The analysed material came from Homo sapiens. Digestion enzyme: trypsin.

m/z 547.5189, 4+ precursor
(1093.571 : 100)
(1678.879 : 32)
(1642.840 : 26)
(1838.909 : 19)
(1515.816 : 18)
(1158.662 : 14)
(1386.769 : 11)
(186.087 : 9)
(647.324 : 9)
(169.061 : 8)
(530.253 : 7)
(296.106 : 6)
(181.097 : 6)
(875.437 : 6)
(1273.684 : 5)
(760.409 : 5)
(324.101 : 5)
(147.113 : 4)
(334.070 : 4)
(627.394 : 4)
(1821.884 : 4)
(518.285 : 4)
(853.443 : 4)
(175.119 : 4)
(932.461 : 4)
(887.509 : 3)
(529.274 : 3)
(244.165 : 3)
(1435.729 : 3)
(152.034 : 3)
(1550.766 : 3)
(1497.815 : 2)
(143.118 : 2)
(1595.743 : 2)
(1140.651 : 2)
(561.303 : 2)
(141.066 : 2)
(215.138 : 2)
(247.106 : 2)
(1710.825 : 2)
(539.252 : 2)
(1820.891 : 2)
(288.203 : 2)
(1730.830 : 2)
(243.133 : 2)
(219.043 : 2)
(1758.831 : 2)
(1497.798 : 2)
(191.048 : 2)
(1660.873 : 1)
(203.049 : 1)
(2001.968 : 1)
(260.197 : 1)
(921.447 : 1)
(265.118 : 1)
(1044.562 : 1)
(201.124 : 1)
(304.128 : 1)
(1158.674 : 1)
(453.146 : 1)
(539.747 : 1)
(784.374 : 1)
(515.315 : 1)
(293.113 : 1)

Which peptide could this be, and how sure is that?
GQYC[Carbamidomethyl]YELDEK[Methyl]AVRPGYPK, strong, 90%

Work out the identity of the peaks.
147.113 → y1 +K
244.165 → y2 +P
561.303 → y5 +PGY
887.509 → y8 +AVR
515.315 → y9++ +K[Methyl]
1158.662 → y10 +E
1273.684 → y11 +D
1386.769 → y12 +L
1515.816 → y13 +E
1678.879 → y14 +Y
1838.909 → y15 +C[Carbamidomethyl]
2001.968 → y16 +Y
186.087 → b2 +GQ
1140.651 → y10-H2O
1497.798 → y13-H2O
1660.873 → y14-H2O
1820.891 → y15-H2O
1821.884 → y15-NH3
169.061 → b2-NH3
453.146 → int(C[Carbamidomethyl]YE)

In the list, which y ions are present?
y1, y2, y5, y8, y9, y10, y11, y12, y13, y14, y15 and y16.

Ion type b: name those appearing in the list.
b2.

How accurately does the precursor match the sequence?
Against the calculated m/z of 547.5189, the error is -0.1 ppm.

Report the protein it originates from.
Vitronectin (VTN, P04004), residues 177 to 194.